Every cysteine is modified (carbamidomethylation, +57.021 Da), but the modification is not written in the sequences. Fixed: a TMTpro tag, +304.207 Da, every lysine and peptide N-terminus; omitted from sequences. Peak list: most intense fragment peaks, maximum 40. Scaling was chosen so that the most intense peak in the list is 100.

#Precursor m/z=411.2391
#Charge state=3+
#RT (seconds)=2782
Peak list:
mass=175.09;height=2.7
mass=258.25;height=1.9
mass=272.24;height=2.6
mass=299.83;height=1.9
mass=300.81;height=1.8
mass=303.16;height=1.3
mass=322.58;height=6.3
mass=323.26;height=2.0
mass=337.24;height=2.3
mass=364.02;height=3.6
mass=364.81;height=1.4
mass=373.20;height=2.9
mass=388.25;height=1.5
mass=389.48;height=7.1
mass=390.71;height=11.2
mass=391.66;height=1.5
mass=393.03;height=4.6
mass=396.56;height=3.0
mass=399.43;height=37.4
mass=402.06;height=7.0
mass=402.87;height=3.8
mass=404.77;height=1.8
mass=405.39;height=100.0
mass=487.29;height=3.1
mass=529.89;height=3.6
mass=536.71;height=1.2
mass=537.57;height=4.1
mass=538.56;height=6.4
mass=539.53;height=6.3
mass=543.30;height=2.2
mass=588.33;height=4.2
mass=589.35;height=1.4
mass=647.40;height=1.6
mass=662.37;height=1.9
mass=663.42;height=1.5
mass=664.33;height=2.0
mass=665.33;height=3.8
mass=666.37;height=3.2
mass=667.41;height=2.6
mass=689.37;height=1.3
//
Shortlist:
#1 THTTALAGR: strong
Formula: C46[13C]7H91N15[15N]2O16 | Precursor mass error: -4.1 ppm | Explained intensity: 46% | Bond coverage: 4 of 8 | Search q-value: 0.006 | Protein match: Serine/arginine repetitive matrix protein 2 (SRRM2, Q9UQ35) | Protein's organism: Homo sapiens | Residues whose order the peaks leave open: T1-H2, A5-G8
Fragment assignments:
- 405.39: precursor-H2O^3
- 588.33: y6
- 487.29: y5
- 373.20: b4^2
- 175.09: y1
- 272.24: b2^2
- 543.30: b2
- 589.35: y6 13C

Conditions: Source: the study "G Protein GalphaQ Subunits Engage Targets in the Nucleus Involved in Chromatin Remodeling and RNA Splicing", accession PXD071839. The sample material stems from Homo sapiens. The sample: strain: HEK293A; material: cells; extract: streptavidin pulldown of biotinylated proteins; multiplexed conditions: Galphaq(Q209L)-TurboID, Galphaq(wild type)-TurboID, TurboID-CaaX control. Proteolysis: trypsin. How were the spectra acquired? On Orbitrap Fusion, using CID. Fragments were measured at unit resolution, so match them within 0.5 m/z.